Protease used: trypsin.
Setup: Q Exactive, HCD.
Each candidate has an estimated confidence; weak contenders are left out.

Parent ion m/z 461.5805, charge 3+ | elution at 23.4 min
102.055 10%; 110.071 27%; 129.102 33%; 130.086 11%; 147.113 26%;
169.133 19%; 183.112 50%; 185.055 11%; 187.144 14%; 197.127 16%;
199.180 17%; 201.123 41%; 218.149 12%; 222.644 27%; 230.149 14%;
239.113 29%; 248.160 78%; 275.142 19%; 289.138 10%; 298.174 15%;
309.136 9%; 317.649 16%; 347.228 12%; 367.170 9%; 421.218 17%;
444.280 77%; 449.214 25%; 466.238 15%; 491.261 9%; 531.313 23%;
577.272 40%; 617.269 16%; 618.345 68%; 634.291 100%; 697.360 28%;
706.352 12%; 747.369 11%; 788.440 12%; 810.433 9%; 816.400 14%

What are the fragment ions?
* 102.055 = a1
* 110.071 = H immonium
* 129.102 = y1-H2O
* 130.086 = y1-NH3
* 147.113 = y1
* 169.133 = internal PV-CO
* 197.127 = internal PV
* 201.123 = a2
* 222.644 = y4++
* 230.149 = y2-H2O
* 239.113 = internal TH
* 248.160 = y2
* 289.138 = b5-H2O++
* 298.174 = internal PVT
* 317.649 = b6-H2O++
* 347.228 = y3
* 367.170 = internal THQ
* 444.280 = y4
* 449.214 = b4-H2O
* 466.238 = internal VTHQ
* 531.313 = y5
* 577.272 = b5-H2O
* 618.345 = y6
* 634.291 = b6-H2O

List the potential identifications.
EVTHQGLSSPVTK
Match probability: 99%
Other contenders: none found

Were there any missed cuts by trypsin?
Count: 0.

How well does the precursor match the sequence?
m/z (calc) = 461.5807; error = -0.3 ppm.